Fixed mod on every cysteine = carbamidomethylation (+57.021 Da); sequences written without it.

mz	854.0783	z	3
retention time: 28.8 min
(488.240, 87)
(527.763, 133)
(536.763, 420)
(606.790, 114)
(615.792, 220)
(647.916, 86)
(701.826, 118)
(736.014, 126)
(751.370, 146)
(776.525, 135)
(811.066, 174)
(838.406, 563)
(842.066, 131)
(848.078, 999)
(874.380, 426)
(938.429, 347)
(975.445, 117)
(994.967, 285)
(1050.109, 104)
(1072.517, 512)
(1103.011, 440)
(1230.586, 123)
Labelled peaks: 848.08 parent-H2O+++; 838.41 y8+; 1072.52 y10+; 1103.01 y21++; 874.38 y17++; 536.76 y10++; 938.43 y18++; 994.97 y19++; 615.79 y12++; 811.07 y23+++; 751.37 y7+; 527.76 y10-H2O++; 1230.59 y12+; 701.83 y14++; 606.79 y12-H2O++; 488.24 y9++
Top hit: ELLSELKSEEGDGTPHSSASPFSR
Probability: 0.90
PTMs: none; Molecular formula: C108H170N30O42; Theoretical neutral mass: 2559.2089 Da; Precursor mass error: +1.6 ppm; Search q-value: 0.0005; Residues the ladder does not order: S4-E5, S8-E10, G11-D12, G13-T14, S18-R24

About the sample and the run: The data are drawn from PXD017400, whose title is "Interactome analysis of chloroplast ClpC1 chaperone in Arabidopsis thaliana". Species: Arabidopsis thaliana. Sample conditions: material: rosette leaf, StrepTactin affinity eluate. The sample was digested using trypsin. The instrument used was Q Exactive.